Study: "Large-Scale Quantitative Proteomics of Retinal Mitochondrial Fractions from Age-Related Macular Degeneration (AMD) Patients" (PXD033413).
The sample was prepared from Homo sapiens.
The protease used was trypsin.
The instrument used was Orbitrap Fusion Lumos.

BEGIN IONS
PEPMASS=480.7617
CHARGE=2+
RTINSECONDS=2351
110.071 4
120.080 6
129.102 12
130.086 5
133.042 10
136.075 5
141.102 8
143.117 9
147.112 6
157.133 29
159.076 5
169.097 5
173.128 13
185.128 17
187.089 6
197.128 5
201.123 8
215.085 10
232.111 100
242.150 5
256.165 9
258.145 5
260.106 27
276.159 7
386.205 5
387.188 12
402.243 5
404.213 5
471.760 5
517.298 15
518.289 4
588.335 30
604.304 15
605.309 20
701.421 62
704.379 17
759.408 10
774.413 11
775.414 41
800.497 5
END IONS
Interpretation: C[Carbamidomethyl]VIALQEK - 99%
Mods: carbamidomethylation on C1
Formula: C41H73N11O13S
Mass error: -2.2 ppm
Backbone bonds with an ion: 7 of 7
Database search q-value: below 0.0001
From protein: Catenin alpha-1 (CTNNA1, P35221)
Position in protein: 526-533
Precursor neutral mass: 959.509 Da
Residues the ladder does not order: none
Fragment assignments:
* 129.102 = y1-18
* 130.086 = y1-17
* 133.042 = a1
* 147.112 = y1
* 232.111 = a2
* 242.150 = internal LQ
* 258.145 = y2-18
* 260.106 = b2
* 276.159 = y2
* 386.205 = y3-18
* 387.188 = y3-17
* 404.213 = y3
* 471.760 = precursor-18^2
* 517.298 = y4
* 588.335 = y5
* 701.421 = y6
* 800.497 = y7
Further peaks fit a co-eluting peptide: ALAVSDLNR/2 at m/z 479.77, with b2 185.128, b3 256.165, y3 402.243, y5 604.304, y7 774.413